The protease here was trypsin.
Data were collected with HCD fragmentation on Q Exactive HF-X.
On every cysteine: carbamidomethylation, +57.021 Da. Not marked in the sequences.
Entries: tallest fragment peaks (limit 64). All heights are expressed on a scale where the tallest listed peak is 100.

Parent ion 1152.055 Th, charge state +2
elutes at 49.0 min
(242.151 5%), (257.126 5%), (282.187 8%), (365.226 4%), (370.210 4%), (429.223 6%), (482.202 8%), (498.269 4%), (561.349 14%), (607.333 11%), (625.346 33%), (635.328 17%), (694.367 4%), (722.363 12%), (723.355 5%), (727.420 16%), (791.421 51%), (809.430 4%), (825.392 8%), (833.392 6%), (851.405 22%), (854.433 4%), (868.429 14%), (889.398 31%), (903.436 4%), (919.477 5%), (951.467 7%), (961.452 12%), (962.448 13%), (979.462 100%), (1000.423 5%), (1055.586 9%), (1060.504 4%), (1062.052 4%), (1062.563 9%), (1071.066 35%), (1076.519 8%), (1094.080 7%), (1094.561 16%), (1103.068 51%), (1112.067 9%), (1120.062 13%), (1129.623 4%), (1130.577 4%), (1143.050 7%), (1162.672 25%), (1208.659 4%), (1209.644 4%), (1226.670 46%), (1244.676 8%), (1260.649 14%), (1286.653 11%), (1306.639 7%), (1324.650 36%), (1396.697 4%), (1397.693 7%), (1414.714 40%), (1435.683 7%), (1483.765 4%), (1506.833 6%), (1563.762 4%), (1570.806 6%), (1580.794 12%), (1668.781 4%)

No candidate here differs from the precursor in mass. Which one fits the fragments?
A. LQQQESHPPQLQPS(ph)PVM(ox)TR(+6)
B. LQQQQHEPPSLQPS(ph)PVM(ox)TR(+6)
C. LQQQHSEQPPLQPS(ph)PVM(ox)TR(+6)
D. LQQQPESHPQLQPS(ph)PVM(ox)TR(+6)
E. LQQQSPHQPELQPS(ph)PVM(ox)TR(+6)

C (LQQQHSEQPPLQPS(ph)PVM(ox)TR(+6)). Matches (b and y ions) = 11 for A, 10 for B, 16 for C, 10 for D and 10 for E.

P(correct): 99%
Marked peaks:
  979.462 b8
  791.421 y7-H3PO4
  1103.068 precursor-H3PO4++
  1226.670 y11-H3PO4
  1414.714 b12
  1324.650 y11
  625.346 y5
  889.398 y7
  851.405 b7
  635.328 b5
  561.349 y5-CH4SO
  1260.649 y11-CH4SO
  1120.062 precursor-CH4SO++
  962.448 b8-H2O isotope
  961.452 b8-H2O
  722.363 b6
  1580.794 b14-H3PO4
  607.333 y5-H2O
  1286.653 b11
  1076.519 b9
  282.187 y2
  482.202 int QHSE
  1435.683 y12-NH3
  1397.693 b12-NH3
  951.467 a8
  1143.050 precursor-H2O++
  1306.639 y11-H2O
  833.392 b7-H2O
  429.223 y3
  1570.806 y14-H3PO4
  919.477 y8-H3PO4
  1000.423 y8-NH3
  257.126 int QQ
  242.151 b2
  1668.781 y14
  1396.697 b12-H2O
  370.210 b3
  498.269 b4
  1129.623 y10-H3PO4
  854.433 y15-H3PO4++
  365.226 y3-CH4SO
  1483.765 y13-H3PO4
  694.367 y6-H3PO4